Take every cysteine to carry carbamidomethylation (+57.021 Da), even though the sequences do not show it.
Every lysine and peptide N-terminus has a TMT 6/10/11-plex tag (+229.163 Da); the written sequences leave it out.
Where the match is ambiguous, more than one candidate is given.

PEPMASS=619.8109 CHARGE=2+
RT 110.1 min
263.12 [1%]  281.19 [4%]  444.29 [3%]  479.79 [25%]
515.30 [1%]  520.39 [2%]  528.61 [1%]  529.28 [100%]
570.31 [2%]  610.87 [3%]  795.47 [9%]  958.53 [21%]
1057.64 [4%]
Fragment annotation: 281.19 [y2], 444.29 [y3], 795.47 [b5], 958.53 [b6], 1057.64 [b7], 263.12 [y2-18], 610.87 [precursor-18(2+)]
First choice: ESYSVYVY [90%]
PTMs: only the fixed ones
Precursor mass error: +0.2 ppm
Matched intensity: 26%
Cleavages seen: 3 of 7
Neutral mass: 1237.607 Da
Peptide ends: one end was not made by the enzyme

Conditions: Biological source: Homo sapiens. Sample conditions: run type: fraction series; strain: Jurkat; material: cells; health: T-cell acute lymphoblastic leukemia cell line; time: 4 hours; tmt channels: vehicle (DMSO) x3, ALV1 1 µM, ALV2 1 µM; fraction: 17. The protease used was trypsin. Run on Orbitrap Fusion Lumos, fragmented with CID. Expect fragment mass errors of up to 0.5 m/z.